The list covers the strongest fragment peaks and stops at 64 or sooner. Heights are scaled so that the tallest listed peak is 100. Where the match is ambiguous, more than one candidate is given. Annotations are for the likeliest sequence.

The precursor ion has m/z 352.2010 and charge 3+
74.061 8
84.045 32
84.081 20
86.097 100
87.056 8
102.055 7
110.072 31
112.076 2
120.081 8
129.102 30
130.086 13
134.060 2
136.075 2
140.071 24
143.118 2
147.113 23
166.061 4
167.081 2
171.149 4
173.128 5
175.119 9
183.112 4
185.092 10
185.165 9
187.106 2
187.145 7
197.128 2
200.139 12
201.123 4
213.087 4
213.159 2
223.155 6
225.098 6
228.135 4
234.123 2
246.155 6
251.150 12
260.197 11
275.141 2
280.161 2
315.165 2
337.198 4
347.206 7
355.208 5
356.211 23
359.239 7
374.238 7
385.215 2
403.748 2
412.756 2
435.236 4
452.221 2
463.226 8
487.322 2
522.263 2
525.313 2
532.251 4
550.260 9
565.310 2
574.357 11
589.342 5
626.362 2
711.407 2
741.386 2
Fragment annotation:
147.113 y1
74.061 y1++
260.197 y2
374.238 y3
487.322 y4
574.357 y5
711.407 y6
356.211 y6++
412.756 y7++
129.102 y1-H2O
130.086 y1-NH3
347.206 y6-H2O++
403.748 y7-H2O++
213.087 b2-H2O
463.226 b4-H2O
550.260 b5-H2O
102.055 a1
173.128 SL-CO internal
183.112 SL-H2O internal
200.139 LN-CO internal
201.123 SL internal
223.155 LH-CO internal
225.098 HS internal
228.135 LN internal
251.150 LH internal
315.165 SLN internal
452.221 HSLN internal
84.045 imm(E-H2O)
84.081 imm(K-NH3)
86.097 imm(L/I)
87.056 imm(N)
110.072 imm(H)
Leading candidate: ETLHSLNIK (confidence 99%)
PTMs: none; Formula: C46H79N13O15; Calculated mass: 1053.5819 Da; Intensity explained: 75%; Bonds covered: 7 of 8; Observed mass: 1053.581 Da

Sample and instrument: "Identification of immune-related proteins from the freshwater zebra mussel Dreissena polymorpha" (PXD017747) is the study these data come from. The sample material stems from Dreissena polymorpha. Digestion enzyme: trypsin. The spectra were recorded on Q Exactive HF.